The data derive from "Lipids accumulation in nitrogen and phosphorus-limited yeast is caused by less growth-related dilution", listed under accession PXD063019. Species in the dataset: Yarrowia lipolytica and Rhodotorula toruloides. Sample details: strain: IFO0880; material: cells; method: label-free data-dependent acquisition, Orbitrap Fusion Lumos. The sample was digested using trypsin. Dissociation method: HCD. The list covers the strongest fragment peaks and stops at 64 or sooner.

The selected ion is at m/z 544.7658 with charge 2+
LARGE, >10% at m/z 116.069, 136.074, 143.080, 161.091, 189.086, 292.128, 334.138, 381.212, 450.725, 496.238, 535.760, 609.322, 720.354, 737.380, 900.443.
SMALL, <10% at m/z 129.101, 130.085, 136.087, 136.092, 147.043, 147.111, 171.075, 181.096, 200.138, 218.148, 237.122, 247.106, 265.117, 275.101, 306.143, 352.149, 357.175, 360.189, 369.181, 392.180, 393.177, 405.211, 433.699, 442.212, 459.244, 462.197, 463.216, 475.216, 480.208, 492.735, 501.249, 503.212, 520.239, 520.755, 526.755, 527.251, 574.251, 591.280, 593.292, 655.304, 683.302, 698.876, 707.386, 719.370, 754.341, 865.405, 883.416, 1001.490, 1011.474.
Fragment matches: 147.111 is y1 +K, 218.148 is y2 +A, 381.212 is y3 +Y, 496.238 is y4 +D, 609.322 is y5 +L, 737.380 is y6 +Q, 900.443 is y7 +Y, 450.725 is y7^2, 1001.490 is y8 +T, 501.249 is y8^2, 189.086 is b2 +ST, 352.149 is b3 +Y, 480.208 is b4 +Q, 593.292 is b5 +L, 129.101 is y1-H2O, 130.085 is y1-NH3, 200.138 is y2-H2O, 719.370 is y6-H2O, 720.354 is y6-NH3, 360.189 is y6-H2O^2, 883.416 is y7-NH3, 442.212 is y7-NH3^2, 492.735 is y8-NH3^2, 171.075 is b2-H2O, 334.138 is b3-H2O, 462.197 is b4-H2O, 161.091 is a2, 535.760 is precursor-H2O^2, 237.122 is int(TY-CO), 247.106 is int(TY-H2O), 265.117 is int(TY), 292.128 is int(YQ), 357.175 is int(QLD), 392.180 is int(LDY), 393.177 is int(TYQ), 405.211 is int(YQL), 463.216 is int(LDYA), 520.239 is int(YQLD), 136.074 is imm(Y)
Suggested sequence: STYQLDYAK
Match probability: 0.99
Modifications: none
Molecular formula: C49H73N11O17
Share of listed intensity explained: 86%
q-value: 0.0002
Neutral mass: 1087.517 Da
Stretches of unproven order: none